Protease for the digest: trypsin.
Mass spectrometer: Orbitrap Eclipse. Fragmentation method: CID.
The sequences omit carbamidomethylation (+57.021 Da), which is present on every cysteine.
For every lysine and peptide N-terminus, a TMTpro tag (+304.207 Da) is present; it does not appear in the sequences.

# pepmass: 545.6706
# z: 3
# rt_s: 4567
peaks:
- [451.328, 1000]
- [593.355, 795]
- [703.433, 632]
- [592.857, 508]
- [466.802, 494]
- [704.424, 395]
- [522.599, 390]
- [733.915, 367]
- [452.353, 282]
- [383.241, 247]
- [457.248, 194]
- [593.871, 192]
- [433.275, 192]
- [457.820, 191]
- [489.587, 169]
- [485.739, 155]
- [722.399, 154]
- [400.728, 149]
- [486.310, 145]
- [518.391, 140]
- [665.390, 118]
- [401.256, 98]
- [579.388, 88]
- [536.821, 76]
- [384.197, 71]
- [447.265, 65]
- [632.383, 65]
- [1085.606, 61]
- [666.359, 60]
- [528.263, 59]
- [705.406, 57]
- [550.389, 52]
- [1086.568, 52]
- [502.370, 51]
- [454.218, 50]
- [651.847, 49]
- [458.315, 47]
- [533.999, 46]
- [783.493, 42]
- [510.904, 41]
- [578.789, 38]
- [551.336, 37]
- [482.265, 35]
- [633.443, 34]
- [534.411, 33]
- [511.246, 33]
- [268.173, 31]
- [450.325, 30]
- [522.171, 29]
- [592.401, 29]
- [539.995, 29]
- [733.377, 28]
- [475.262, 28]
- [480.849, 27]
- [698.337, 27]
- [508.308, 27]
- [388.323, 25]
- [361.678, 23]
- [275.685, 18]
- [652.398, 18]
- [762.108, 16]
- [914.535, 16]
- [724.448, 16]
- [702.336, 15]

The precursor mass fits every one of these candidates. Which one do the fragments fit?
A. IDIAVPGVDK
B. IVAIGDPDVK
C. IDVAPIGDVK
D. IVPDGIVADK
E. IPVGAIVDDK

Choose C, IDVAPIGDVK.

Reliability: very high
Annotated peaks: 451.328: y1, 550.389: y2, 665.390: y3, 466.802: y6++, 632.383: b3, 703.433: b4, 1085.606: b8, 704.424: y4-H2O, 705.406: y4-NH3, 914.535: y6-H2O, 539.995: parent-NH3+++, 482.265: int PIGDV